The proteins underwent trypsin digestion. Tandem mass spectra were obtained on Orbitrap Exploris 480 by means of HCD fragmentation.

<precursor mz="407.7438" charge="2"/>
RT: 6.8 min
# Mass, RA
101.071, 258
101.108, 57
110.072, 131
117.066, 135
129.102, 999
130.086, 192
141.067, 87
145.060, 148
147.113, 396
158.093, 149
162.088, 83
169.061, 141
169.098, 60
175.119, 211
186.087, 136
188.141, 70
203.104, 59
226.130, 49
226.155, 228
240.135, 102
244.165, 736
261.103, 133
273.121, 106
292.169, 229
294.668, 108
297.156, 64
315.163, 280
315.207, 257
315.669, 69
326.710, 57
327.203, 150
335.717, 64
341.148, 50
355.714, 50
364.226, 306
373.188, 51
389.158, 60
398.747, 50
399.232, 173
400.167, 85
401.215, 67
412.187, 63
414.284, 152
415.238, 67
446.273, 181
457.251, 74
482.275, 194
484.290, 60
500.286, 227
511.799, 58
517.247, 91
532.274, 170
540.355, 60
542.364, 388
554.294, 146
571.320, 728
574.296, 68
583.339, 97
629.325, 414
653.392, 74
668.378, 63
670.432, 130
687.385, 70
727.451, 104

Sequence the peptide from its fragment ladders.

Converting the precursor at m/z 407.7438 (2+) to neutral mass gives 813.473 Da.

With water plus a proton (19.018) as the starting point, the y ladder from the C-terminus reads:
y1 147.113: +128.095 = K
y2 244.165: +97.052 = P
y3 315.207: +71.042 = A
y5 542.364: +227.157 = a gap consistent with A + R, or K + V
y6 670.432: +128.068 = Q
y7 727.451: +57.019 = G
How far from the last y ion to MH+? 87.03 = S

The b series goes from the N-terminus, and its starting value is a proton (1.007):
b2 145.060: +144.053 = a gap consistent with G + S
b3 273.121: +128.061 = Q
b4 401.215: +128.094 = K
b5 500.286: +99.071 = V
b6 571.320: +71.034 = A
b7 668.378: +97.058 = P
The whole peptide (MH+ - H2O) lies 128.09 above the last b ion, matching K

The matching sequence is SGQKVAPK, which has a calculated mass of 813.471 Da.

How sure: very strong, 99%
Marked peaks:
* 129.102 = y1-H2O
* 244.165 = y2
* 571.320 = b6
* 147.113 = y1
* 542.364 = y5
* 364.226 = y7 2+
* 101.071 = Imm-Q
* 315.207 = y3
* 226.155 = y2-H2O
* 500.286 = b5
* 482.275 = b5-H2O
* 130.086 = y1-NH3
* 399.232 = parent-NH3 2+
* 327.203 = y6-NH3 2+
* 158.093 = internal-GQ-CO
* 145.060 = b2
* 554.294 = b6-NH3
* 186.087 = internal-GQ
* 117.066 = a2
* 670.432 = y6
* 273.121 = b3
* 727.451 = y7
* 653.392 = y6-NH3
* 401.215 = b4
* 335.717 = y6 2+
* 668.378 = b7
* 169.098 = internal-AP
* 101.108 = Imm-K
* 355.714 = y7-NH3 2+